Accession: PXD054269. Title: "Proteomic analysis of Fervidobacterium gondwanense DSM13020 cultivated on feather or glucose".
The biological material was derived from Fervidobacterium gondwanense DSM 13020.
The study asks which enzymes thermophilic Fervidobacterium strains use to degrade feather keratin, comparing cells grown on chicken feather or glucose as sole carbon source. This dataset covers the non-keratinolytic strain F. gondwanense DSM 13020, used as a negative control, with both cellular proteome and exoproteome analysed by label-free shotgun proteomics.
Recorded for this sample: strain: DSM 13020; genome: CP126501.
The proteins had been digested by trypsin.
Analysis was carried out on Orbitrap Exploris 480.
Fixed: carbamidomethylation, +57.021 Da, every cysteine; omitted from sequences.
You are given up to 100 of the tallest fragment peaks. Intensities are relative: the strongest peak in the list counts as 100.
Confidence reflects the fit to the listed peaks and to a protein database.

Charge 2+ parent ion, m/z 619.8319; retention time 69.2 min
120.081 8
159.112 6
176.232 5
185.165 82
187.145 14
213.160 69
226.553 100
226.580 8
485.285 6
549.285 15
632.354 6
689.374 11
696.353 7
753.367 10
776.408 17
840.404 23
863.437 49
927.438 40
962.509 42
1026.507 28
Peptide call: LVVSSGFGGM[Oxidation]LR 0.99
PTMs: oxidation on M10; Molecular formula: C54H91N15O16S; Monoisotopic mass: 1237.6489 Da; Matched intensity: 76%; Bonds covered: 6 of 11; Order not shown by the fragments: L1-V2, G8-R12
Annotated peaks: 185.165 (a2); 213.160 (b2); 863.437 (y9-CH4SO); 962.509 (y10-CH4SO); 927.438 (y9); 1026.507 (y10); 840.404 (y8); 776.408 (y8-CH4SO); 549.285 (y5); 689.374 (y7-CH4SO); 753.367 (y7); 120.081 (imm. F); 696.353 (y6); 632.354 (y6-CH4SO); 485.285 (y5-CH4SO)